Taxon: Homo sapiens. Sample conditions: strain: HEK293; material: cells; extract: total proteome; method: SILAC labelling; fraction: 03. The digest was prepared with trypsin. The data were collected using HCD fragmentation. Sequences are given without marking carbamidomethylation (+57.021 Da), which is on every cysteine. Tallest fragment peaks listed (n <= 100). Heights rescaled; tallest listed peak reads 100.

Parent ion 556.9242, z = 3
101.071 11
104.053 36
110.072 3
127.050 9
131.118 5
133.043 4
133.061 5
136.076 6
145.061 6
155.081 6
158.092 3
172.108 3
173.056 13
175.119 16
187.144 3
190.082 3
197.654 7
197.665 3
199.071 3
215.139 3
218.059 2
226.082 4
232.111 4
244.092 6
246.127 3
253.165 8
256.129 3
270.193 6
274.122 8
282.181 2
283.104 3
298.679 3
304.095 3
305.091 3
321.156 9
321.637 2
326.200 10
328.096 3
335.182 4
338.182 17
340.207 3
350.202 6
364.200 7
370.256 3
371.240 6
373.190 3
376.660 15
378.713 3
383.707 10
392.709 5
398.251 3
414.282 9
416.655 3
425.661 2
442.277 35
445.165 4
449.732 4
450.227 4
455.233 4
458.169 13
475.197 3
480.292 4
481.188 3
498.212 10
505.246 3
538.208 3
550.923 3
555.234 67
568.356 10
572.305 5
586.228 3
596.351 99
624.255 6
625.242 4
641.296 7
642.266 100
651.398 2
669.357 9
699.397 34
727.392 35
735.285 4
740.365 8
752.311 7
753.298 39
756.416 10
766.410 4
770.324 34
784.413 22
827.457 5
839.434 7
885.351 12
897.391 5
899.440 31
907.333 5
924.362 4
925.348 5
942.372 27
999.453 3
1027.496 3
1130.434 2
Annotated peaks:
642.266	y5
596.351	b6
555.234	y4
753.298	y6-NH3
104.053	M immonium
727.392	b7
442.277	b4
770.324	y6
699.397	a7
899.440	b9
942.372	y8
784.413	b8
338.182	y2
175.119	y1
376.660	y6-H2O²⁺
173.056	internal-GD
458.169	internal-PGMGD
885.351	y7
101.071	Q immonium
383.707	b8-H2O²⁺
756.416	a8
498.212	y3
568.356	a6
414.282	a4
321.156	y2-NH3
127.050	internal-SG-H2O
253.165	b2-NH3
364.200	b7²⁺
752.311	y6-H2O
155.081	internal-PG
270.193	b2
244.092	internal-DQ
624.255	y5-H2O
371.240	b3
145.061	internal-SG
136.076	Y immonium
925.348	y8-NH3
392.709	b8²⁺
924.362	y8-H2O
133.043	C(cam) immonium
625.242	y5-NH3
766.410	b8-H2O
450.227	b9²⁺
1027.496	b10
481.188	y3-NH3
305.091	internal-SGC
304.095	internal-MGD
158.092	y1-NH3
586.228	internal-PGMGDQ
298.679	b6²⁺
505.246	b10-H2O²⁺
538.208	y4-NH3
550.923	p-H2O³⁺
1130.434	y10
218.059	internal-GC
321.637	y5²⁺
ID: LRTAPGMGDQSGCYR
Estimated confidence: almost certain, 99%
Elemental formula: C67H109N23O23S2
Bonds covered: 13 of 14
Residues whose order the peaks leave open: L1-R2